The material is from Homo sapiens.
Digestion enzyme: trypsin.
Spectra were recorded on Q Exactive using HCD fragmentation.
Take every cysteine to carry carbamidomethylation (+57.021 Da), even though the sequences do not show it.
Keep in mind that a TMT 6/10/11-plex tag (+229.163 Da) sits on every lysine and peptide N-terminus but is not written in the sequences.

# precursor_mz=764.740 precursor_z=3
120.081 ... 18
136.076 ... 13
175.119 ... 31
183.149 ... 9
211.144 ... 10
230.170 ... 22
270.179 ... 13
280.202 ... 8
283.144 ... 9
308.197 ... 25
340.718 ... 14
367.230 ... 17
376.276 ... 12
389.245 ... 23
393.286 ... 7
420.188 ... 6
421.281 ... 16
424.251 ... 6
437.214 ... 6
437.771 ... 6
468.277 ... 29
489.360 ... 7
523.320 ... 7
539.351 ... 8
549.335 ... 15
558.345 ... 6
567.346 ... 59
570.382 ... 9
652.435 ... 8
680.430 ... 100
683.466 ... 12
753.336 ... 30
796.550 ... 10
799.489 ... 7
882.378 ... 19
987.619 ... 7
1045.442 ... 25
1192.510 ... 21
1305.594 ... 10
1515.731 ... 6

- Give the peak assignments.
  y1+ +R 175.12
y3+ +FD 437.21
y6+ +GCV 753.34
y7+ +E 882.38
y8+ +Y 1045.44
y9+ +F 1192.51
y10+ +L 1305.59
y12+ +PL 1515.73
b1+ +H 367.23
b2+ +T 468.28
b3+ +V 567.35
b4+ +I 680.43
b4++ 340.72
b5++ +P 389.25
b6++ +P 437.77
b7+ +L 987.62
y3-NH3+ 420.19
b3-H2O+ 549.34
a3+ 539.35
a4+ 652.44
internal-IP-CO 183.15
internal-IP 211.14
internal-IPP 308.20
internal-IPPL 421.28
F immonium 120.08
Y immonium 136.08
intact tag 230.17

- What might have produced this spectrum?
  HTVIPPLLFYEGCVFDR (prob. 99%)

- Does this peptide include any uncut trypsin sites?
  No site was missed.

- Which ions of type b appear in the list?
  b1, b2, b3, b4, b5, b6 and b7.

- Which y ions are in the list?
  y1, y3, y6, y7, y8, y9, y10 and y12.

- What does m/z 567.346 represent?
  Assignment for m/z 567.346: b3+, i.e. the first 3 residues (HTV), charge 1+.